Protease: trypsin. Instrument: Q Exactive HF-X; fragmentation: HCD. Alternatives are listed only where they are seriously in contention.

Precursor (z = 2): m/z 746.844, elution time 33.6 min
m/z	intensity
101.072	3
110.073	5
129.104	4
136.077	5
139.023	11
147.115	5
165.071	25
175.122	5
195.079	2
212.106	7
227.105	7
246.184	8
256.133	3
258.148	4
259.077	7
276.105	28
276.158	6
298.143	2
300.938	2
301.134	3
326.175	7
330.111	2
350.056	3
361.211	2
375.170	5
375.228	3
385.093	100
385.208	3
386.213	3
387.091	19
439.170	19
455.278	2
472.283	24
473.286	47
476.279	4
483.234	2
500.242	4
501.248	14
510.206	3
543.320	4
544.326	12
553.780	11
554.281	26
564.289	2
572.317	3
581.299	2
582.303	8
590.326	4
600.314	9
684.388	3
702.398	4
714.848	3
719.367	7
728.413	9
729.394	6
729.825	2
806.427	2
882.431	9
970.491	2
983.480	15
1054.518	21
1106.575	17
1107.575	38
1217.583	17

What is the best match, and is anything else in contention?
M[Oxidation]QYATYENTVEK
Confidence: 99%

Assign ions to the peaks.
{"147.115": "y(1)", "276.158": "y(2)", "375.228": "y(3)", "476.279": "y(4)", "590.326": "y(5)", "719.367": "y(6)", "882.431": "y(7)", "983.480": "y(8)", "1054.518": "y(9)", "1217.583": "y(10)", "276.105": "b(2)", "439.170": "b(3)", "510.206": "b(4)", "129.104": "y(1)-H2O", "258.148": "y(2)-H2O", "483.234": "y(8)-H2O 2+", "212.106": "b(2)-CH4SO", "259.077": "b(2)-NH3", "375.170": "b(3)-CH4SO", "714.848": "prec-CH4SO 2+", "101.072": "immonium Q", "136.077": "immonium Y"}

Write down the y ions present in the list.
y1, y2, y3, y4, y5, y6, y7, y8, y9 and y10.

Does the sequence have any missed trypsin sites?
Zero.

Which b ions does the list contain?
b2, b3 and b4.